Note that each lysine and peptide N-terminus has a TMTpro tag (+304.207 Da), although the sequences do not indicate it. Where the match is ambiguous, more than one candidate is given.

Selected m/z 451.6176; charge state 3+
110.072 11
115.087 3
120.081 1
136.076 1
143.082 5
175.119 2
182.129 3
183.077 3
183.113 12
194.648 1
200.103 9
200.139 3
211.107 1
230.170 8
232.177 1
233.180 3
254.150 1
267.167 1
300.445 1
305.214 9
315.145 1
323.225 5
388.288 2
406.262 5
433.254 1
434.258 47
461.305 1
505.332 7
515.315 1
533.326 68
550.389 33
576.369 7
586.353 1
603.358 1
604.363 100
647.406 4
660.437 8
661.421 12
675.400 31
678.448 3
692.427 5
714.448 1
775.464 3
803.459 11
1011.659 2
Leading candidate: EVAAQVK (confidence 0.95)
Mods: only the fixed ones; Molecular formula: C48[13C]14H107N11[15N]4O17; Theoretical neutral mass: 1351.8320 Da; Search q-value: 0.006; Source protein: Parkinson disease protein 7 (PARK7, Q99497); Protein's organism: Homo sapiens; Order not fixed by the main ion series: V6-K7
Ions assigned:
* 550.389 = y2
* 678.448 = y3
* 434.258 = b1
* 533.326 = b2
* 604.363 = b3
* 675.400 = b4
* 803.459 = b5
* 660.437 = y3-H2O
* 661.421 = y3-NH3
* 515.315 = b2-H2O
* 586.353 = b3-H2O
* 406.262 = a1
* 505.332 = a2
* 576.369 = a3
* 647.406 = a4
* 775.464 = a5
* 115.087 = AA-CO internal
* 143.082 = AA internal
* 200.103 = AQ internal
* 305.214 = tag ion

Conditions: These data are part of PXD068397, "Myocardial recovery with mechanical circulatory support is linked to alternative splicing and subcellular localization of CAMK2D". The sample was prepared from Homo sapiens. Heart tissue reduced/alkylated (TCEP, chloroacetamide), SP3 Lys-C/trypsin digestion, TiO2 then Fe-NTA phosphopeptide enrichment, TMTpro labelling, high-pH reversed-phase fractionation into 12 fractions, nanoLC C18 on Q Exactive HF-X, DDA top15 HCD. The sample was digested using trypsin. The instrument in this experiment was Q Exactive HF-X. Note that fragments of known charge are reported as if singly charged.